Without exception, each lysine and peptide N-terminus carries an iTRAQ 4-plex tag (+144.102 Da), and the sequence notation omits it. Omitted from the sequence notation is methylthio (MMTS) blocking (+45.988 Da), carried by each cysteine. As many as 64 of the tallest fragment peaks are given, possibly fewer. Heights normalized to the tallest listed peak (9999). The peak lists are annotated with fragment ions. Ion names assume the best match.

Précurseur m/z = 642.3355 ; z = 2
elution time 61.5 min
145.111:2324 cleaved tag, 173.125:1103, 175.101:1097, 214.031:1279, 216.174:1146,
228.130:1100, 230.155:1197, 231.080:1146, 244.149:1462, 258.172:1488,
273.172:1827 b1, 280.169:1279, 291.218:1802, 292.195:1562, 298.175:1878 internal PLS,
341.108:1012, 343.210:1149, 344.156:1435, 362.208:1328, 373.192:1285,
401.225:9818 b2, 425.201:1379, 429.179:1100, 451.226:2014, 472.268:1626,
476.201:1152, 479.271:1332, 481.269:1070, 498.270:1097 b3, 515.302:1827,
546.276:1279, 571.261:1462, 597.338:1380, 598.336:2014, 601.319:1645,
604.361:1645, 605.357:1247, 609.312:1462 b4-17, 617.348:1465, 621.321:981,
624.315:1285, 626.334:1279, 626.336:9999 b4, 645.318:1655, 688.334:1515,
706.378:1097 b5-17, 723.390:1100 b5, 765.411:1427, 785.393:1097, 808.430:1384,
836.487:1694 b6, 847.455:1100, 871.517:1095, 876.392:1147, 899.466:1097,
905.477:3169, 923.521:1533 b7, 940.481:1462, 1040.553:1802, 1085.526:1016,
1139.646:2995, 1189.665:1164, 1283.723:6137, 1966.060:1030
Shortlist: {"QQPQPLSLND": "99%"}
Modifications: only the fixed ones | Calculated monoisotopic mass: 1282.6639 Da | Explained intensity: 30% | Backbone bonds with an ion: 7 of 9 | Species: Acidithiobacillus ferrooxidans | Measured neutral mass: 1282.656 Da

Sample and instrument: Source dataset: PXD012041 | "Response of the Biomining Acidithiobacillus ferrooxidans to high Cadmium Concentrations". The material is from Acidithiobacillus ferrooxidans ATCC 53993. Cells washed, sonicated; proteins precipitated, reduced (TCEP), alkylated (MMTS), trypsin-digested, iTRAQ 4-plex labelled (114 control, 115 adapted 100 mM CdSO4, 116 75 mM CdSO4 shock), pooled; nanoLC C18 250 min gradient, TripleTOF 5600 IDA. The digestion used trypsin. The measurements were made on TripleTOF 5600.